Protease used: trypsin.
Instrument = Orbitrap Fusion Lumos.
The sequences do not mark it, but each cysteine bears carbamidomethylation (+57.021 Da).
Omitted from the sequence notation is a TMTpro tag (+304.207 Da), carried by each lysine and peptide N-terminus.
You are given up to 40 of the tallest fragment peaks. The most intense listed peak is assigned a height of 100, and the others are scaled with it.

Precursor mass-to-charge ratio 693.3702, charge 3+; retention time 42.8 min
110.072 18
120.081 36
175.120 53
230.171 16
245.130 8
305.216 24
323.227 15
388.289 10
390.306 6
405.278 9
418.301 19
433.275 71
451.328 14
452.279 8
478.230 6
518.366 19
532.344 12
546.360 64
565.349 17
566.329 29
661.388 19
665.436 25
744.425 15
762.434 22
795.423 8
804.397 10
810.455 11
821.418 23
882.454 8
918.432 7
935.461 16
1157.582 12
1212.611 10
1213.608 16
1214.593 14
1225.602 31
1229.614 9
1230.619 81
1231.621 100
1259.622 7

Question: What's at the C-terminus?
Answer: It is lysine (K).

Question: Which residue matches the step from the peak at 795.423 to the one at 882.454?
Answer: The gap comes to 87.031. The residue that fits is serine (S), residue mass 87.032.

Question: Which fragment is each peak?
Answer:
m/z 795.423: y4
m/z 882.454: y5
m/z 418.301: b1
m/z 532.344: b2
m/z 661.388: b3
m/z 762.434: b4
m/z 744.425: b4-H2O
m/z 390.306: a1
m/z 120.081: imm(F)
m/z 305.216: whole tag

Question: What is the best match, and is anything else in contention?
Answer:
1. LNETLSSFSDDNK (very strong, 99%)
Apparently also in the isolation window: FNPFVTSDR, charge 2, m/z 693.87; its peaks: y1 175.120, y4 478.230, b2 566.329, b4 810.455, y7 821.418, y8 935.461